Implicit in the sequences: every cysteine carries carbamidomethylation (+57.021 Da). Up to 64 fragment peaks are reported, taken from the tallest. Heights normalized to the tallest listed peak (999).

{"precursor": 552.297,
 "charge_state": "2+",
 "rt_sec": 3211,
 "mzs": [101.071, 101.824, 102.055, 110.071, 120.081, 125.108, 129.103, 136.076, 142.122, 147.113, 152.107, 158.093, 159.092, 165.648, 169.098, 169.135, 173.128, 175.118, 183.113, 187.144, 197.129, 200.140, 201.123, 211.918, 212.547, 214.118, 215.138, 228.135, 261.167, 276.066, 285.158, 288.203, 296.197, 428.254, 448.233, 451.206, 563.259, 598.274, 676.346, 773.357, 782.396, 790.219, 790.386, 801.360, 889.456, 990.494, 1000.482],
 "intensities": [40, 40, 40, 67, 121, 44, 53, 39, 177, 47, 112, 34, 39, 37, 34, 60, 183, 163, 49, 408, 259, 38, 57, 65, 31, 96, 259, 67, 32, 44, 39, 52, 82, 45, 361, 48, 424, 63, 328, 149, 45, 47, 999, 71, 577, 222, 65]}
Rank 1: LTVNLDCIR
Conf.: low
Not ruled out: LTVNLDCLR, low
Peak identities for the first candidate: 175.12 y1, 288.20 y2, 448.23 y3, 563.26 y4, 676.35 y5, 790.39 y6, 889.46 y7, 990.49 y8, 215.14 b2, 428.25 b4, 158.09 y1-NH3, 773.36 y6-NH3, 197.13 b2-H2O, 296.20 b3-H2O, 187.14 a2, 173.13 int TV-CO, 183.11 int TV-H2O, 200.14 int NL-CO, 201.12 int TV, 214.12 int VN, 228.14 int NL, 276.07 int DC

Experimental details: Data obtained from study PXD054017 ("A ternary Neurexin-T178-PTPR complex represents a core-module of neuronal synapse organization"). Species listed for the study: Mus musculus and Rattus norvegicus. The sample: genotype: T178B knockdown (shRNA); treatment: affinity purification with anti-PTPRS; method: Q Exactive HF-X, HCD top25. The peptides come from proteins digested with trypsin.